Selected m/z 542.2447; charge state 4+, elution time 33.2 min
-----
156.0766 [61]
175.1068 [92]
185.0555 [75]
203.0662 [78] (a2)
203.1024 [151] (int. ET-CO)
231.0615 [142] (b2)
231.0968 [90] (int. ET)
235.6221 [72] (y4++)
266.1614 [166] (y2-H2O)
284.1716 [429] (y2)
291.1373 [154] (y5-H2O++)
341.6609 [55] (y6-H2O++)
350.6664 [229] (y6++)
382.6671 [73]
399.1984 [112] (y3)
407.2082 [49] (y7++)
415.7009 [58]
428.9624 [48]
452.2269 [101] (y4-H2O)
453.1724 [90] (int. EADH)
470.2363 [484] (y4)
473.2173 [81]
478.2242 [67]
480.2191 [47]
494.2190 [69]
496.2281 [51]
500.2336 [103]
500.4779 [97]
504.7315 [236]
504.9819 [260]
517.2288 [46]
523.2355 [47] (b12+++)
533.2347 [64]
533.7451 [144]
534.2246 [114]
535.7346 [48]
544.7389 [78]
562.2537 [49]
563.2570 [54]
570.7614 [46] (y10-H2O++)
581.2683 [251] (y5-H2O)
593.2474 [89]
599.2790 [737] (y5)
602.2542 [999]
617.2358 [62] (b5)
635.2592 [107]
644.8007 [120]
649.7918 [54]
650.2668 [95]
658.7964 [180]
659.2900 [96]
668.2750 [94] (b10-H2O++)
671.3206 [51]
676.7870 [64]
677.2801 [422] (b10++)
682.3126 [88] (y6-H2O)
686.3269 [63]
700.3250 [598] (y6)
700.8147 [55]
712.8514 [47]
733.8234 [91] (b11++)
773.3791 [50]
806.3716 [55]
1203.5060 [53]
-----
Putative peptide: DDEKETK(+162.05)ETDITEADHK
Confidence: 30%
Other possibilities: DDEK(+162.05)ETKETDITEADHK (15%); none of these (55%)
The doubt is over which residue is modified.
Observed mass: 2164.950 Da

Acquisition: Source species: Arabidopsis thaliana. The study asks how GSK3 (ASKβ/AtSK31)-mediated phosphorylation of the chromatin protein DEK3 at T313 changes nuclear DEK3 protein complexes in Arabidopsis. GFP immunoprecipitations from cross-linked nuclear extracts of seedlings expressing wild-type DEK3-GFP, phospho-null T313A or phospho-mimic T313D DEK3-GFP were compared with untagged Col-0 controls, in three batches. Sample details: material: seedling nuclei; time: 10 days old; genotype: DEK3 T313D-GFP (phospho-mimic); treatment: GFP immunoprecipitation; extract: anti-GFP pull-down of cross-linked nuclear extract. The protease here was trypsin. Fragmentation: HCD; instrument: Q Exactive.